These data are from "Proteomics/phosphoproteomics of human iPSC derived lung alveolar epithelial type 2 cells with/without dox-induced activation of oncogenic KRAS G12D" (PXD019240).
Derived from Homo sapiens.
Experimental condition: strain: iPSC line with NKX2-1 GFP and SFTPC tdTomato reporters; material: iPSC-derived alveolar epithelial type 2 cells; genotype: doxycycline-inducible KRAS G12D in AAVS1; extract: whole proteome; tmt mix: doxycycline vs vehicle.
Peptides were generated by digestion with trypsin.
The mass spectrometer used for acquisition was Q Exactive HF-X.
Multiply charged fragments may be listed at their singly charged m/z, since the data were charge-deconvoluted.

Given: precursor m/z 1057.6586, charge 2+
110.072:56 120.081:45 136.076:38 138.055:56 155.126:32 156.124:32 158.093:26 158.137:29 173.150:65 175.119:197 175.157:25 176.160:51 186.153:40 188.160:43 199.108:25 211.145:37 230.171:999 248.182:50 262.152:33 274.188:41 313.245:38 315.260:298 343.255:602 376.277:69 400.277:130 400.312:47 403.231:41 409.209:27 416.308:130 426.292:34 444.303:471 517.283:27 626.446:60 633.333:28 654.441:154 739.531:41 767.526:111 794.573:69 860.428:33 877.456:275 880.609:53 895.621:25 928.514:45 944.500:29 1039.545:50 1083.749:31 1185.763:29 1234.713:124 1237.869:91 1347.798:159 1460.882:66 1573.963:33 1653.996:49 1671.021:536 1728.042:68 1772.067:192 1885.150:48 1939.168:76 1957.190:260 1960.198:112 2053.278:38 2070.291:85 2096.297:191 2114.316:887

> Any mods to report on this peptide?
Yes; a TMT 6/10/11-plex tag on the N-terminus and a TMT 6/10/11-plex tag on K7.

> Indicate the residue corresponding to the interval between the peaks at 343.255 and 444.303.
Spacing 101.048 -> threonine (T), residue mass 101.048.

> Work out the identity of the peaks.
175.12 = y1 +R, 262.15 = y2 +S, 633.33 = y6, 877.46 = y8 +PF, 1234.71 = y9 +K(+229.16), 1347.80 = y10 +L, 1460.88 = y11 +I, 1573.96 = y12 +L, 1671.02 = y13 +P, 1772.07 = y14 +T, 343.26 = b1 +(+229.16)-L, 444.30 = b2 +T, 654.44 = b4 +PL, 767.53 = b5 +I, 880.61 = b6 +L, 1237.87 = b7 +K(+229.16), 158.09 = y1-NH3, 860.43 = y8-NH3, 1654.00 = y13-NH3, 426.29 = b2-H2O, 315.26 = a1, 416.31 = a2, 626.45 = a4, 739.53 = a5, 2114.32 = p, 199.11 = int(TP), 211.15 = int(PL), 794.57 = int(PLILK(+229.16)), 120.08 = F immonium, 230.17 = intact tag

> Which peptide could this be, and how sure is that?
1. (+229.16)-LTPLILK(+229.16)PFGNSISR (99%)

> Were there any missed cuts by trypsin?
It has none.

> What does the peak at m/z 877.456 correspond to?
The signal at m/z 877.456 is annotated y8: the last 8 residues (PFGNSISR), charge 1+.

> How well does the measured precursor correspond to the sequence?
The calculated m/z equals 1057.6587; accordingly, the error equals -0.1 ppm.